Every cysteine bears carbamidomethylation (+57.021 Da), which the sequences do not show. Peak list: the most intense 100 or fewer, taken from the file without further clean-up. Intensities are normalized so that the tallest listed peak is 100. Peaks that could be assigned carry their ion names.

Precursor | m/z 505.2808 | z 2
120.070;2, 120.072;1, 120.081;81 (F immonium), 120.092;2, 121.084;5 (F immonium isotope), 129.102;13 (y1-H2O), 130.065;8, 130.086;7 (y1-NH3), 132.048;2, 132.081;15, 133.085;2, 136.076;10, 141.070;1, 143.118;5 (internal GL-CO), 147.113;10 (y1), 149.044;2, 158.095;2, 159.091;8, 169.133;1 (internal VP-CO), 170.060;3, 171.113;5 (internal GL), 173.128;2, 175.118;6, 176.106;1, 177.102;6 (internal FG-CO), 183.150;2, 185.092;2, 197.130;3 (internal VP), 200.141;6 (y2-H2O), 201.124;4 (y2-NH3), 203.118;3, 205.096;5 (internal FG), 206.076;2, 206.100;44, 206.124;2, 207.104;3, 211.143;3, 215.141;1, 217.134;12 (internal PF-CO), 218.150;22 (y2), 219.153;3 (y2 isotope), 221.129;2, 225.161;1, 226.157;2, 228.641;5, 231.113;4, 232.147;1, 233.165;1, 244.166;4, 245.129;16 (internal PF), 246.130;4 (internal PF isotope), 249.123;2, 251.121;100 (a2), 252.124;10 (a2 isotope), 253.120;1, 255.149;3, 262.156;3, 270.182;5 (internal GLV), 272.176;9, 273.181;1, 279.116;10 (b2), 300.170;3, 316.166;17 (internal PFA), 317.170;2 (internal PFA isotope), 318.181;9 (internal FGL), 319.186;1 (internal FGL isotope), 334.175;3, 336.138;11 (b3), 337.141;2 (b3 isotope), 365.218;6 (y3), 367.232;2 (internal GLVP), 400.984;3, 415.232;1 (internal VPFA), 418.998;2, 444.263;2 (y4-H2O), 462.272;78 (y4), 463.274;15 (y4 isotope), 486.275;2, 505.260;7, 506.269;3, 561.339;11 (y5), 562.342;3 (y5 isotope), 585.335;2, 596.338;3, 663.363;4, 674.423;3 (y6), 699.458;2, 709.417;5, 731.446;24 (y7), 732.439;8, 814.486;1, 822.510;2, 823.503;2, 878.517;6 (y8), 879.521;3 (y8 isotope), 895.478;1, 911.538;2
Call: MFGLVPFAK, 99%
Molecular formula: C50H76N10O10S | Precursor error: +0.4 ppm | Cleavages seen: 8 of 8 | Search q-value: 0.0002 | Order not fixed by the main ion series: none

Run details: Enzyme: trypsin. Precursors were fragmented using HCD; instrument: Q Exactive HF.